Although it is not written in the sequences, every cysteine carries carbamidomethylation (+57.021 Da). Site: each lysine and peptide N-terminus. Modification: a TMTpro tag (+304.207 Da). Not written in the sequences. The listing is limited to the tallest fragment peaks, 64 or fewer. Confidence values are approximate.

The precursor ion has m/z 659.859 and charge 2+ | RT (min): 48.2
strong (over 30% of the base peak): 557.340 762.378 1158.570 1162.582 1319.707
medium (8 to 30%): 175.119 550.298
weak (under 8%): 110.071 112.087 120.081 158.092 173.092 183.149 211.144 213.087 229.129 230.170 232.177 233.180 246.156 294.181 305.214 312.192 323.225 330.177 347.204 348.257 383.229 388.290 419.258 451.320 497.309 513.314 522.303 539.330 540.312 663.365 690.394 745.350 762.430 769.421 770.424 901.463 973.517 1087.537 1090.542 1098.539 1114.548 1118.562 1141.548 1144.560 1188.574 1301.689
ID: NMPDPITAR
How sure: 99%
Mods: only the fixed ones | Formula: C50[13C]7H96N14[15N]2O17S | Intensity explained: 54% | Cleavages seen: 6 of 8 | From protein: Serine hydrolase RBBP9 (Rbbp9, O88350) | Position in protein: 43-51 | Organism: Rattus norvegicus | Measured neutral mass: 1317.703 Da | Order taken from the database: P3-D4, P5-I6
Labelled peaks: 112.087 imm. R-NH3 | 158.092 y1-NH3 | 173.092 internal-TA | 175.119 y1 | 183.149 internal-PI-CO | 211.144 internal-PI | 213.087 internal-PD | 229.129 y2-NH3 | 246.156 y2 | 294.181 internal-PIT-H2O | 305.214 intact tag | 312.192 internal-PIT | 330.177 y3-NH3 | 347.204 y3 | 383.229 internal-PITA | 419.258 b1 | 522.303 a2 | 539.330 y5-H2O | 540.312 y5-NH3 | 550.298 b2 | 557.340 y5 | 745.350 b4-NH3 | 762.378 b4 | 769.421 y7

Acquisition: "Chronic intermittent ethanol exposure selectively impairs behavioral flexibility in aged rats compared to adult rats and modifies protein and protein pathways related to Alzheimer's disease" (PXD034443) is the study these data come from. Species sampled: Rattus norvegicus. Sample details: material: hippocampus; time: aged (70 weeks old at start); tmt mix: ethanol gavage and water gavage rats; fraction: 22. The proteins were cleaved with trypsin. Run on Q Exactive HF.